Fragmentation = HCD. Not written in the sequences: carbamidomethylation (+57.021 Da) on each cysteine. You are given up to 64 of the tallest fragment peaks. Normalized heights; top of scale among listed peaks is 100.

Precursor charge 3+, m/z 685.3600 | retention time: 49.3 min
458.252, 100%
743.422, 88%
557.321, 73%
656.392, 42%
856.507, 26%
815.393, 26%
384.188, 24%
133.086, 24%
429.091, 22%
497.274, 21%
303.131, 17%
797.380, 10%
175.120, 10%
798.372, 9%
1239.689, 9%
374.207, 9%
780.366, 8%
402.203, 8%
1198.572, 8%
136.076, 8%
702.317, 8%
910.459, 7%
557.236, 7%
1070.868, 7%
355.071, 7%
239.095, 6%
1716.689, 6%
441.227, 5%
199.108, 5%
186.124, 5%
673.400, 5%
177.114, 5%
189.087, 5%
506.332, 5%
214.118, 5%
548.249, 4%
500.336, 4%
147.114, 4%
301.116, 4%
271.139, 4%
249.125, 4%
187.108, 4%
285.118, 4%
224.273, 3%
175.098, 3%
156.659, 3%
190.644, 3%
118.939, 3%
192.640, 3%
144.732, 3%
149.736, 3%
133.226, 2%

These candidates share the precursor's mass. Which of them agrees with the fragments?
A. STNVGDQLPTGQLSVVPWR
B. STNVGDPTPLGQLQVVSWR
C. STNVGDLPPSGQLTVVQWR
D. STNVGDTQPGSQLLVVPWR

A, i.e. STNVGDQLPTGQLSVVPWR. Count of matched b and y ions: 12 for A, 4 for B, 4 for C and 7 for D.

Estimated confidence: highly likely, 90%
Peak identities:
ion	m/z
y1	175.120
y3	458.252
y4	557.321
y5	656.392
y6	743.422
y7	856.507
y11	1239.689
b2	189.087
b3	303.131
b4	402.203
b8	815.393
b12	1198.572
y3-NH3	441.227
b3-H2O	285.118
b4-H2O	384.188
b8-H2O	797.380
b8-NH3	798.372
a4	374.207
int NV-CO	186.124
int SV	187.108
int PT	199.108
int NV	214.118
int NVG	271.139
int GDQ	301.116
int PTGQL	497.274